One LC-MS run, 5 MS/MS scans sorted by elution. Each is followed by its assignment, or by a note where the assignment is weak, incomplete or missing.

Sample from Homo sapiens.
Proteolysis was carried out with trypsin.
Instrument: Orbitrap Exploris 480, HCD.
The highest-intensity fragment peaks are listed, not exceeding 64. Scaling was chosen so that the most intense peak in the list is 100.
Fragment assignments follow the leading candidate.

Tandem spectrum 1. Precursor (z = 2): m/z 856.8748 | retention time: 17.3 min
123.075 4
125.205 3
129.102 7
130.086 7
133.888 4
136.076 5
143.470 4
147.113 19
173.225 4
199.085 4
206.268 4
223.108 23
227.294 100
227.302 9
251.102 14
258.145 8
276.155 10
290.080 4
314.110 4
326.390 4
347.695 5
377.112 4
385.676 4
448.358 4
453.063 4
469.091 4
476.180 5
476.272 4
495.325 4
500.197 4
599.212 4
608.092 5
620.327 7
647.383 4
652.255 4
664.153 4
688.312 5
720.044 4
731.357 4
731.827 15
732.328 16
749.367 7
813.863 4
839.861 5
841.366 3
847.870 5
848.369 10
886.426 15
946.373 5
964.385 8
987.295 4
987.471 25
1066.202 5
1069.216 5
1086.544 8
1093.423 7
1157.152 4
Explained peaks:
- 129.102: y1-H2O
- 130.086: y1-NH3
- 136.076: imm(Y)
- 147.113: y1
- 223.108: a2
- 251.102: b2
- 258.145: y2-H2O
- 276.155: y2
- 290.080: int(C[Carbamidomethyl]Q[Deamidated])
- 377.112: int(SC[Carbamidomethyl]Q[Deamidated])
- 476.180: int(SC[Carbamidomethyl]Q[Deamidated]V)
- 476.272: y4
- 620.327: y6
- 688.312: y12²⁺
- 731.357: y7-H2O
- 731.827: y13²⁺
- 732.328: y13²⁺ M+1
- 749.367: y7
- 847.870: prec-H2O²⁺
- 848.369: prec-NH3²⁺
- 886.426: y8
- 946.373: b8-H2O
- 964.385: b8
- 987.471: y9
- 1086.544: y10
- 1093.423: b9
Ranking:
#1 SYSC[Carbamidomethyl]Q[Deamidated]VTHEGSTVEK (very high)
Modifications: carbamidomethylation on C4 and deamidation on Q5 | Error: -0.5 ppm | Matched intensity: 52%

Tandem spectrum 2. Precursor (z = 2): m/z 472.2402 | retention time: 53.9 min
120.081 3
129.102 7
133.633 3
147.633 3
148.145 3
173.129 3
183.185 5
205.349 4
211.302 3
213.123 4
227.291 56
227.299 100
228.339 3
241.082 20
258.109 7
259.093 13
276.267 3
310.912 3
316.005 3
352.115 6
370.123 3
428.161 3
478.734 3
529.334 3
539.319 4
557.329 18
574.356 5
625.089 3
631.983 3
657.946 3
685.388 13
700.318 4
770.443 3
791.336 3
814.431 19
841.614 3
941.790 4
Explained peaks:
- 129.102: y1-H2O
- 241.082: b2-H2O
- 259.093: b2
- 352.115: b3-H2O
- 370.123: b3
- 557.329: y5-NH3
- 574.356: y5
- 685.388: y6
- 814.431: y7
Ranking:
#1 EEE[Dehydrated]ISNLK (low)

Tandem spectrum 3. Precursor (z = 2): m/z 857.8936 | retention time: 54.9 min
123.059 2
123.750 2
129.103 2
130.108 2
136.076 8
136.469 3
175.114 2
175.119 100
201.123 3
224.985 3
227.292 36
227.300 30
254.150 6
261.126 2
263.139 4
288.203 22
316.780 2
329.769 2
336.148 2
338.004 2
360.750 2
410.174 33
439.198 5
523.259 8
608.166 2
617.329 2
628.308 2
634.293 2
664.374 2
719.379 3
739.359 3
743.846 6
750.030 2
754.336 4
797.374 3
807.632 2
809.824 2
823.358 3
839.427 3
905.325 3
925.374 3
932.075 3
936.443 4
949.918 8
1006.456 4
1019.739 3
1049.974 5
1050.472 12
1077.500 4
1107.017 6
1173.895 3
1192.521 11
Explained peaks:
- 136.076: imm(Y)
- 175.119: y1
- 261.126: int(M[Oxidation]L)
- 263.139: b2
- 288.203: y2
- 410.174: b3
- 439.198: y3
- 523.259: b4
- 719.379: b6
- 925.374: y7
- 1192.521: y10
Ranking:
#1 YVM[Oxidation]LPVADQDQC[Trioxidation]IR (high)
Modifications: oxidation on M3 and trioxidation on C12 | Error: +1.4 ppm | Matched intensity: 51%

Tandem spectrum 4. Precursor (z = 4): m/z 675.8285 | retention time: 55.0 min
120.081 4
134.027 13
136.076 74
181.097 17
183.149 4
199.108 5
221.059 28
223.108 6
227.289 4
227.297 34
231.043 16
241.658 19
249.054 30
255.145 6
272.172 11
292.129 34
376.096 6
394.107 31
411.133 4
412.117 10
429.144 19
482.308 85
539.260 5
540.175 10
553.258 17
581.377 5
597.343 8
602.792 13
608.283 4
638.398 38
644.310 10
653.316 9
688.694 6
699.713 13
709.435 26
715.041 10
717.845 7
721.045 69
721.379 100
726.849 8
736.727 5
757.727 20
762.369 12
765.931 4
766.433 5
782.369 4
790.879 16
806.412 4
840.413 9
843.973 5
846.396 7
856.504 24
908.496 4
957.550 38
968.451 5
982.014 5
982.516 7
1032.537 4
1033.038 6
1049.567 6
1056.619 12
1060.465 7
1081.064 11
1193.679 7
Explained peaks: -
Ranking: unidentified

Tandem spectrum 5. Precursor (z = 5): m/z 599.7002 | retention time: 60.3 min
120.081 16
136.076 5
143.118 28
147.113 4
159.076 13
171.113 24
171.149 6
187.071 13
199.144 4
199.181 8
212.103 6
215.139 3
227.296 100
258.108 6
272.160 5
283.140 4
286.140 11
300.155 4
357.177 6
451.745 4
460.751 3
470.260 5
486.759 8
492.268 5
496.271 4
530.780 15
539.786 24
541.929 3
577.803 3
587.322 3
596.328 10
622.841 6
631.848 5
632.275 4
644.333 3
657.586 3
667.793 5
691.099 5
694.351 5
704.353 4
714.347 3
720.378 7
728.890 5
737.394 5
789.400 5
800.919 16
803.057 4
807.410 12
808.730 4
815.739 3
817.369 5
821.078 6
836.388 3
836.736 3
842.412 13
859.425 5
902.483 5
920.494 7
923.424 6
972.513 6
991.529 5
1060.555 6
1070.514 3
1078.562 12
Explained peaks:
- 143.118: a2
- 147.113: y1
- 159.076: int(SA)
- 171.113: b2
- 187.071: int(AD)
- 212.103: int(PN)
- 215.139: int(LT)
- 258.108: int(ADA)
- 272.160: int(ALS)
- 283.140: int(PNA)
- 286.140: b3
- 300.155: int(DAL)
- 357.177: b4
- 451.745: y8-H2O²⁺
- 460.751: y8²⁺
- 470.260: b5
- 492.268: y4
- 496.271: y9²⁺
- 530.780: y10-H2O²⁺
- 539.786: y10²⁺
- 587.322: y11-H2O²⁺
- 596.328: y11²⁺
- 622.841: y12-H2O²⁺
- 631.848: y12²⁺
- 720.378: y6
- 737.394: y14²⁺
- 789.400: y7-H2O
- 807.410: y7
- 808.730: y23³⁺
- 842.412: y24³⁺
- 859.425: y16²⁺
- 902.483: y8-H2O
- 920.494: y8
- 991.529: y9
- 1060.555: y10-H2O
- 1070.514: y20²⁺
- 1078.562: y10
Ranking:
#1 VADALTNAVAHVDD[Dehydrated]M[Oxidation]PNALSALSDLHAHK (moderate)
#2 VADALTNAVAHVD[Dehydrated]DM[Oxidation]PNALSALSDLHAHK (very low)
Too few site-determining ions to place the modification firmly.